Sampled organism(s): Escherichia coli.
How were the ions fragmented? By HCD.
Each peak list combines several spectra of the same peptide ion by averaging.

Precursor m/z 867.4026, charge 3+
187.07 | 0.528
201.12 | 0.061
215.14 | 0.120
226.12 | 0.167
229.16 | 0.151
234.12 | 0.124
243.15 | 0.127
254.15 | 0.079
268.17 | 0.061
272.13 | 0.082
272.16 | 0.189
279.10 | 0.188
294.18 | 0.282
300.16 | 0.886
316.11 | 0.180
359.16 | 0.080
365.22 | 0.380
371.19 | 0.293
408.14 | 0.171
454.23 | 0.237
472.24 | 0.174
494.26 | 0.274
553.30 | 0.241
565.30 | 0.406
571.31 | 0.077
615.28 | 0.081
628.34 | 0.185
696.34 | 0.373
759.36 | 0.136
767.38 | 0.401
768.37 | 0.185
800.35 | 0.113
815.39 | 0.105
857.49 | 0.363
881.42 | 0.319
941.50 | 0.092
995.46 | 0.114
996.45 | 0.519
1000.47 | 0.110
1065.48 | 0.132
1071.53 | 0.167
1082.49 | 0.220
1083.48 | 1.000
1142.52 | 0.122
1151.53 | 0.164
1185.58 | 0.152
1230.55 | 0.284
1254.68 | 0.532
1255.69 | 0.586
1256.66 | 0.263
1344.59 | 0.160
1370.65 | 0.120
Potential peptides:
* DAIATVNKQEDANFSN[Deamidated]NAMAEAFK 90%
* DAIATVNKQEDANFSNN[Deamidated]AMAEAFK 5%
Same sequence; the site is what is uncertain.
Chemical formula: C110H170N30O41S; Monoisotopic mass: 2599.1860 Da; Bond coverage: 18 of 23; Source protein: Small ribosomal subunit protein bS1 (rpsA, P0AG67); Residues: 529-552; Protein's organism: Escherichia coli
Ion assignments under the best match:
  187.07 b2
  201.12 int TV
  243.15 int NK
  272.13 int AEA
  272.16 a3
  294.18 y2
  300.16 b3
  316.11 int EDA
  365.22 y3
  371.19 b4
  454.23 b5-H2O
  472.24 b5
  494.26 y4
  553.30 b6-H2O
  565.30 y5
  571.31 b6
  696.34 y6
  759.36 b14²⁺
  767.38 y7
  768.37 y7 isotope
  881.42 y8
  941.50 b9
  996.45 y9
  1065.48 y10-H2O
  1083.48 y10
  1142.52 y21-NH3²⁺
  1185.58 b11
  1230.55 y11
  1344.59 y12
  1370.65 b13